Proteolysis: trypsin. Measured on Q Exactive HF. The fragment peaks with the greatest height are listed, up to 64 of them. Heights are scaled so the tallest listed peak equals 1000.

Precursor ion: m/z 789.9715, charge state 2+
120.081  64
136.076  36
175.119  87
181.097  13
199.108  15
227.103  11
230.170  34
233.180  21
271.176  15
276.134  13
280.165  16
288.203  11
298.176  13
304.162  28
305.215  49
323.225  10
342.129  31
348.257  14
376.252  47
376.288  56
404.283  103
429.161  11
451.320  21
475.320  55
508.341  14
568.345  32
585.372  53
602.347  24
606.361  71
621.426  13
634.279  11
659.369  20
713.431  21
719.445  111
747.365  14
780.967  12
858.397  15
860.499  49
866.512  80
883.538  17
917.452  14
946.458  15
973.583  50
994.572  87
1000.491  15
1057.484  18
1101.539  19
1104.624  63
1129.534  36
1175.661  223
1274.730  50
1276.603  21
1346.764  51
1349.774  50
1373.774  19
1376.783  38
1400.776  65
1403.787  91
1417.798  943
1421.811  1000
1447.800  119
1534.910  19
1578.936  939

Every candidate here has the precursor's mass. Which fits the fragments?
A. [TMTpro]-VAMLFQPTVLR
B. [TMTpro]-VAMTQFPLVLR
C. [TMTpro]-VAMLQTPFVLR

A fits best. Matching the b and y ions to the spectrum gives 14 for A, 8 for B and 10 for C.

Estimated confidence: 99%
Fragment annotation: 1578.936 is prec; 1175.661 is y10; 719.445 is b4; 404.283 is b1; 994.572 is b6; 175.119 is y1; 866.512 is b5; 606.361 is b3; 120.081 is immonium F; 1104.624 is y9; 376.288 is a1; 475.320 is b2; 585.372 is y5; 973.583 is y8; 305.215 is cleaved tag; 860.499 is y7; 568.345 is y5-17; 713.431 is y6; 280.165 is int(PTV-18); 271.176 is y2-17; 298.176 is int(PTV); 780.967 is prec-18^2+; 288.203 is y2